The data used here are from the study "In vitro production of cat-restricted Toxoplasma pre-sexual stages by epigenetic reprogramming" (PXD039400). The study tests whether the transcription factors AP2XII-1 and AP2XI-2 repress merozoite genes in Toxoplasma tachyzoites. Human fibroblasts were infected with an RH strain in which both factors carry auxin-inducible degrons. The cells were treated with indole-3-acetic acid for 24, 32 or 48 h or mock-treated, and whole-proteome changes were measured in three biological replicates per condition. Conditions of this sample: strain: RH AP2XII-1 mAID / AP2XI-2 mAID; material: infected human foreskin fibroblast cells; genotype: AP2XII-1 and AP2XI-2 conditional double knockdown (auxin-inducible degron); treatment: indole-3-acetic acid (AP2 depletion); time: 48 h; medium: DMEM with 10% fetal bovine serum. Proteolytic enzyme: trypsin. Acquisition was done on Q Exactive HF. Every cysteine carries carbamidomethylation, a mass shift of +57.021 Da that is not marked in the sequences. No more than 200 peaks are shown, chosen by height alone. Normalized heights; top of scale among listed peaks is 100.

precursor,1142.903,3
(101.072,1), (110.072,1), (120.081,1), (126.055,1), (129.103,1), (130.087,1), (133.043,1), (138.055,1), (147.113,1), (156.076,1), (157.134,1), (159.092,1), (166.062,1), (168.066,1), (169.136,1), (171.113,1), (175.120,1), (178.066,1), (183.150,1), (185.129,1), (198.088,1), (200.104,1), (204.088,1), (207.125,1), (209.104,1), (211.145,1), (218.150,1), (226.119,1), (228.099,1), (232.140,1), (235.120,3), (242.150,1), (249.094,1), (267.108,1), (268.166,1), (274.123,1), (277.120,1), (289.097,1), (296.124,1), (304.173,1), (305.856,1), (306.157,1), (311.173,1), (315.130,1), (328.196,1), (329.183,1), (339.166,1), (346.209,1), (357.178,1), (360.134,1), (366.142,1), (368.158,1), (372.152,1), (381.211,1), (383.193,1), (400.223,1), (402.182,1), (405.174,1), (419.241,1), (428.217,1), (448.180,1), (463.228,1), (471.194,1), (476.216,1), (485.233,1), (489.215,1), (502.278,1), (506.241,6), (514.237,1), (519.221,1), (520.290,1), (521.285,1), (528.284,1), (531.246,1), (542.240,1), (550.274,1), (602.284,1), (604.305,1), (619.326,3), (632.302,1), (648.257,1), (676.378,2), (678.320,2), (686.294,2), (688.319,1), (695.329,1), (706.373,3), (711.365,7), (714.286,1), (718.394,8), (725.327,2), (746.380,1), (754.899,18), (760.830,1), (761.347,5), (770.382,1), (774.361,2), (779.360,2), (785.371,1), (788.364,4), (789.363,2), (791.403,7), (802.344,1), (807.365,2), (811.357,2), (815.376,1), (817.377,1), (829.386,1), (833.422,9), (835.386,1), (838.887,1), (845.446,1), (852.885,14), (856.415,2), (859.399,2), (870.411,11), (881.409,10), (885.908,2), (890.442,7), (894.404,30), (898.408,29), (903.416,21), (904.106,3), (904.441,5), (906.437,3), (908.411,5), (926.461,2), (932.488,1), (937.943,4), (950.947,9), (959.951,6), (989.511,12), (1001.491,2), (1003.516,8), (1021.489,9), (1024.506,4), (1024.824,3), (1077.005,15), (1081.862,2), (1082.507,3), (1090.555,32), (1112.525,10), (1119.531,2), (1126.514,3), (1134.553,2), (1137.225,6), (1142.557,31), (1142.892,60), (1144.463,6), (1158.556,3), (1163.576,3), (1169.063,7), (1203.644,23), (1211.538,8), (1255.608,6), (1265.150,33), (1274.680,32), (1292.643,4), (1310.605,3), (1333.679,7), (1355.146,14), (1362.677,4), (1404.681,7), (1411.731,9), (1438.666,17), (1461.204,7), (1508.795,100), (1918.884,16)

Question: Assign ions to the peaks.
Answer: imm Q (101.072); imm H (110.072); imm F (120.081); y1-H2O (129.103); y1-NH3 (130.087); imm C(cam) (133.043); y1 (147.113); a2 (157.134); internal-IG (171.113); internal-IP-CO (183.150); b2 (185.129); internal-QA (200.104); internal-HP-CO (207.125); internal-HA (209.104); internal-IP (211.145); y2 (218.150); internal-HP (235.120); b3 (242.150); internal-EH (267.108); internal-LC (274.123); internal-FE (277.120); internal-CQ (289.097); internal-PHA (306.157); y3-H2O (328.196); y3-NH3 (329.183); b4-H2O (339.166); y3 (346.209); b4 (357.178); internal-CQA (360.134); internal-HET (368.158); internal-LCQ (402.182); internal-AGFE (405.174); internal-IPHA (419.241); b5 (428.217); b6 (485.233); y4-NH3 (489.215); y4 (506.241); internal-PHAIT (520.290); a7 (604.305); y5 (619.326); b7 (632.302); internal-PSEVQH (678.320); y13++ (706.373); y6 (718.394); y14-NH3++ (746.380); y14++ (754.899); b8 (761.347); b15-H2O++ (779.360); b15++ (788.364); y7 (833.422); b16++ (852.885); a9 (870.411); b17-H2O++ (894.404); b9 (898.408); b17++ (903.416); y8 (932.488); b18-H2O++ (950.947); b18++ (959.951); y9 (989.511); b20++ (1077.005); b11 (1082.507); y10 (1090.555); b21++ (1112.525); precursor-NH3+++ (1137.225); precursor+++ (1142.892); b22++ (1169.063); y11 (1203.644); b12 (1211.538); y23++ (1265.150); y12 (1274.680); b13 (1310.605); y24++ (1333.679); b26++ (1355.146); b27++ (1404.681); y13 (1411.731); b14 (1438.666); y14 (1508.795); b18 (1918.884)

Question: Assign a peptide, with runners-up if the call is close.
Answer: {"AIGDAGFEHPSEVQHETIPHAITGVDVLCQAK": "99%"}